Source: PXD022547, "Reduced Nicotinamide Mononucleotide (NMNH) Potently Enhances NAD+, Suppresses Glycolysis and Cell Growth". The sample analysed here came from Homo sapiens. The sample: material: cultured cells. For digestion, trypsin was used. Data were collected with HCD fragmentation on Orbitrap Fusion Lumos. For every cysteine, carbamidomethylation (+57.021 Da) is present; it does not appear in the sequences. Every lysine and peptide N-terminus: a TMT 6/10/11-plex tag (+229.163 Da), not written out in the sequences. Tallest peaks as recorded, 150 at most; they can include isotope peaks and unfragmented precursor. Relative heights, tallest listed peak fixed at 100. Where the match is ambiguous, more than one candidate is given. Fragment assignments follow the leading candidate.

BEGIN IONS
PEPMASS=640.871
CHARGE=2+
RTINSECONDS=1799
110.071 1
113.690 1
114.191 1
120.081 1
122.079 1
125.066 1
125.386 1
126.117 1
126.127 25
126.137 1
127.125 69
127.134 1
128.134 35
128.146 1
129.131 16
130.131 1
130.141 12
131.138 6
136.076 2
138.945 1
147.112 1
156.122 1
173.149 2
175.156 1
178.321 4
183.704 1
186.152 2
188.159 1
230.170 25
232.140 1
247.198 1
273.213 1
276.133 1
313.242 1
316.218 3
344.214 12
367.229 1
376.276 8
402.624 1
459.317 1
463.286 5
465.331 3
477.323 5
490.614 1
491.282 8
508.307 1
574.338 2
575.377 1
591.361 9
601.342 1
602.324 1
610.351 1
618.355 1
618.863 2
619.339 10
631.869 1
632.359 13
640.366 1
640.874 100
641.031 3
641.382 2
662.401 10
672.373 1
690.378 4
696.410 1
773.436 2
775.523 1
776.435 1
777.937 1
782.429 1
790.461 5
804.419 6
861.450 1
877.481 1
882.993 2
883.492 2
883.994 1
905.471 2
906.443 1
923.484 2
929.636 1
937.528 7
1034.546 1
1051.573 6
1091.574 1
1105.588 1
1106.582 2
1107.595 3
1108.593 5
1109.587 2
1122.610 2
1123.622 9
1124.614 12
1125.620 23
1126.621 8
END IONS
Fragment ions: F immonium at 120.08 | reporter at 126.12 | reporter at 126.13 | reporter at 126.14 | reporter at 127.13 | reporter at 127.13 | reporter at 128.13 | reporter at 129.13 | reporter at 130.13 | reporter at 130.14 | reporter at 131.14 | tag ion at 230.17 | internal FQ at 276.13 | a1 at 316.22 | b1 at 344.21 | y1 at 376.28 | y2-H2O at 459.32 | a2 at 463.29 | y2 at 477.32 | b2 at 491.28 | y3-NH3 at 574.34 | y3 at 591.36 | b3 at 619.34 | p-H2O^2+ at 631.87 | p-NH3^2+ at 632.36 | p^2+ at 640.87 | y4 at 662.40 | b4-H2O at 672.37 | b4 at 690.38 | y5-NH3 at 773.44 | y5 at 790.46 | b5 at 804.42 | b6 at 905.47 | y6 at 937.53
Suggested sequence: NFQANTK, probability 99%
Modifications: only the fixed ones
Calculated mass: 1279.7290 Da
Share of listed intensity explained: 76%
Cleavages seen: 6 of 6
From protein: DnaJ homolog subfamily C member 8 (DNAJC8, O75937)
Residues: 225-231
Protein's organism: Homo sapiens
Neutral mass: 1279.727 Da
Residues whose order the peaks leave open: none